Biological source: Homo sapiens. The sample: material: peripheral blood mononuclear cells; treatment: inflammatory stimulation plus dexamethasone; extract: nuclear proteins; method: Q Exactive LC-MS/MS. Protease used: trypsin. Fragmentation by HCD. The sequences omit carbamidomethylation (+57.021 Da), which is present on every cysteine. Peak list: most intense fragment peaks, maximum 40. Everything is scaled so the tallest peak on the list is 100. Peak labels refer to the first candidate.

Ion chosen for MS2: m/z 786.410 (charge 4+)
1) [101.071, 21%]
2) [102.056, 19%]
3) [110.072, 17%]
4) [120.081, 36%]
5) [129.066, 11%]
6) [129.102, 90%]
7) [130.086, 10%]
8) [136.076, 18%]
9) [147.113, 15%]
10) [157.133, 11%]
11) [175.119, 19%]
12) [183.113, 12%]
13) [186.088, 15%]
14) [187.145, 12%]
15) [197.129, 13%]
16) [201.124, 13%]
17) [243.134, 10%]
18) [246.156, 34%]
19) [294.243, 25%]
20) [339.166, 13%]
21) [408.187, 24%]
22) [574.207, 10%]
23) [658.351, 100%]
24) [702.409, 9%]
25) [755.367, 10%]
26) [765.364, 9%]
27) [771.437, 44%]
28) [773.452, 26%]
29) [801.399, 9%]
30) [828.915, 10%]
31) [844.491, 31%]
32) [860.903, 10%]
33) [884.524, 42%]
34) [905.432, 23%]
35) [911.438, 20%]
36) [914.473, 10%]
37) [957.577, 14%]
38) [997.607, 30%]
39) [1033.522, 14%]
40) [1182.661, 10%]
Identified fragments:
| m/z | ion |
|---|---|
| 101.071 | Q immonium |
| 102.056 | E immonium |
| 129.102 | y1-18 |
| 130.086 | y1-17 |
| 147.113 | y1 |
| 157.133 | a2 |
| 702.409 | y6 |
| 773.452 | y7 |
| 801.399 | b7 |
| 828.915 | b14^2 |
| 844.491 | y8 |
| 914.473 | b8 |
| 957.577 | y9 |
Sequence: IAKETEEIKDLEEQLTEGQ(deam)IAANEALKK, 0.40; or IAKETEEIKDLEEQLTEGQIAANEALKK at M+1, 0.40; or IAKETEEIKDLEEQ(deam)LTEGQIAANEALKK, 0.10
Protein: Centriolin (CNTRL, Q7Z7A1)